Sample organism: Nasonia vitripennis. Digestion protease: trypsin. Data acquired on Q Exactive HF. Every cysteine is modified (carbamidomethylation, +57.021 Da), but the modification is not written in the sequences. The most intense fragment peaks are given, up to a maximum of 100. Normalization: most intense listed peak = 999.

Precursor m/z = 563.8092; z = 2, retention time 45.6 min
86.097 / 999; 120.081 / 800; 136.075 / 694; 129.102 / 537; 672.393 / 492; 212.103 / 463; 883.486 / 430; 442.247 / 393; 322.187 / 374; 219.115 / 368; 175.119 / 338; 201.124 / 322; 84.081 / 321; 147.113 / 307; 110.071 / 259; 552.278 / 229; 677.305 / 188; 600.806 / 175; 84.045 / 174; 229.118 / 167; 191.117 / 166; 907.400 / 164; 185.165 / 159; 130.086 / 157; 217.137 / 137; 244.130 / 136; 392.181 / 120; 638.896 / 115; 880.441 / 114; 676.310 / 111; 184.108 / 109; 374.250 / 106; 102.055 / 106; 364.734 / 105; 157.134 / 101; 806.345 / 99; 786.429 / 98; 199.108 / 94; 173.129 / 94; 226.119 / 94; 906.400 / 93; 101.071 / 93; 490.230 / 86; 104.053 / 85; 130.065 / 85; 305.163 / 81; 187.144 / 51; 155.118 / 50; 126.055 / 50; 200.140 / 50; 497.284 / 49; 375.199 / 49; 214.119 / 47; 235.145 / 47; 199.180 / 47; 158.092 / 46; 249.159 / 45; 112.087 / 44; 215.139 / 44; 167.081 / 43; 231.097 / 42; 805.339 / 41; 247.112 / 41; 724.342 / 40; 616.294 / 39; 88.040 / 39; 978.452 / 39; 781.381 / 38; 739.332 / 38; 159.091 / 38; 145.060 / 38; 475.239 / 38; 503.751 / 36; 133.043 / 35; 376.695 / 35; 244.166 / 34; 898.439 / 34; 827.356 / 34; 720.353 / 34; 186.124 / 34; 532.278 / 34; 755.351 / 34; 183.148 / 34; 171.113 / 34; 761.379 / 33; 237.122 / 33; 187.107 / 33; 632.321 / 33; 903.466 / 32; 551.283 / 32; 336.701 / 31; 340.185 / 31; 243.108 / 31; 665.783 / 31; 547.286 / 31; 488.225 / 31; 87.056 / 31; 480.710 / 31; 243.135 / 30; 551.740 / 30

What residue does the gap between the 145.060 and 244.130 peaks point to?
Difference 99.070, in line with valine (V) (residue mass 99.068).

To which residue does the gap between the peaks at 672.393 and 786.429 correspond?
The gap is 114.036, which matches asparagine (N), residue mass 114.043.

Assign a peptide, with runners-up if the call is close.
SGVPNPIESVK, confident

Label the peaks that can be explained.
- 86.097: imm L/I
- 129.102: y1-H2O+
- 672.393: y6+
- 883.486: y8+
- 442.247: y8++
- 84.081: imm K-NH3
- 147.113: y1+
- 552.278: b6+
- 84.045: imm E-H2O
- 130.086: y1-NH3+
- 244.130: b3+
- 102.055: imm E
- 786.429: y7+
- 226.119: b3-H2O+
- 145.060: b2+
- 551.283: int(PNPIE)
- 336.701: y6++
- 340.185: int(PIE)
- 87.056: imm N

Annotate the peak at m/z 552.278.
m/z 552.278 represents b6+, namely the first 6 residues (SGVPNP), charge 1+.

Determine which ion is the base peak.
m/z 86.097 = imm L/I; the immonium ion of leucine or isoleucine.

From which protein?
C3H1-type domain-containing protein (A0A7M7Q8E1), residues 167 to 177; the same sequence is also encoded elsewhere (other genes: 1).

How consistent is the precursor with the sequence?
Theoretical m/z = 563.8088, thus error = +0.8 ppm.